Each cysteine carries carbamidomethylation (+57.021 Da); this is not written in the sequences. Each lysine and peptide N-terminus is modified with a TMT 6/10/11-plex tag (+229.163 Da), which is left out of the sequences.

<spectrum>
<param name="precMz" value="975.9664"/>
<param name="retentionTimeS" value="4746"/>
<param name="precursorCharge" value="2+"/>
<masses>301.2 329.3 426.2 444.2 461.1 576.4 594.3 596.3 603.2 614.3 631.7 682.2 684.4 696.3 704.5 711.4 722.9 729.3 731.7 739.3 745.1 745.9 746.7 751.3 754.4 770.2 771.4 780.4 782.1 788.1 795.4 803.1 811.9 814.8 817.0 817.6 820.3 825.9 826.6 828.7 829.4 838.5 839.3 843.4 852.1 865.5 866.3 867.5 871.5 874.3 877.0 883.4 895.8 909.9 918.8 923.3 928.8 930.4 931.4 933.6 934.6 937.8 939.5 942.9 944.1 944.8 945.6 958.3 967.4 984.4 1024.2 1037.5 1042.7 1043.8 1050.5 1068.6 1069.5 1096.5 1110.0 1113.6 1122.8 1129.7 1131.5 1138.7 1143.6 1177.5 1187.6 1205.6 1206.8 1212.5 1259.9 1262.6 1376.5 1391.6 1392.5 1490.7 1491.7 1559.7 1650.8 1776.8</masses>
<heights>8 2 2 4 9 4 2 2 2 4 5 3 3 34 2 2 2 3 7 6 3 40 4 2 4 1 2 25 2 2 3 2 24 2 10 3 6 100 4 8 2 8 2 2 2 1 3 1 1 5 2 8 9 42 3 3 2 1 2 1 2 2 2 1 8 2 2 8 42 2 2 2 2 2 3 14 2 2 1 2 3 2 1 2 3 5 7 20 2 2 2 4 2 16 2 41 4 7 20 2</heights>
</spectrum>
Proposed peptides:
- AFQYVETHGEVCPAN | fairly high, 95%
Molecular formula: C83[13C]4H128N21[15N]O27S
Theoretical neutral mass: 1949.9145 Da
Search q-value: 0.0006
Protein match: Thioredoxin-dependent peroxide reductase, mitochondrial (PRDX3, P30048)
Location: 218-232
Observed mass: 1949.918 Da
Interpreted peaks: 461.1: y4, 576.4: b3, 696.3: b10 2+, 729.3: y7-NH3, 739.3: b4, 745.9: b11 2+, 817.0: y14-H2O 2+ or b12-H2O 2+, 820.3: b5-H2O, 825.9: y14 2+ or b12 2+, 838.5: b5, 839.3: b5 M+1, 866.3: y8-NH3, 867.5: y8-NH3 M+1, 883.4: y8, 909.9: b14 2+, 939.5: a6, 1050.5: b7-H2O, 1068.6: b7, 1069.5: b7 M+1, 1096.5: y10-NH3, 1177.5: a8, 1187.6: b8-H2O, 1205.6: b8, 1262.6: b9, 1391.6: b10, 1392.5: b10 M+1, 1490.7: b11, 1491.7: b11 M+1, 1650.8: b12

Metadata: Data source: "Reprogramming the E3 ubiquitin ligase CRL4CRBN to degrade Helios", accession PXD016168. Source species: Homo sapiens. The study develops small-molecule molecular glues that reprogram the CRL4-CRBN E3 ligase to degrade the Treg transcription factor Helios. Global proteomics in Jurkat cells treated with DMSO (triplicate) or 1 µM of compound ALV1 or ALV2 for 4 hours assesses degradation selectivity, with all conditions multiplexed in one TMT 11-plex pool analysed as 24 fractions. Recorded for this sample: run type: fraction series; strain: Jurkat; material: cells; health: T-cell acute lymphoblastic leukemia cell line; time: 4 hours; tmt channels: vehicle (DMSO) x3, ALV1 1 µM, ALV2 1 µM; fraction: 7. Enzymatic digestion was performed using trypsin. Run on Orbitrap Fusion Lumos, fragmented with CID. Fragment tolerance: 0.5 m/z.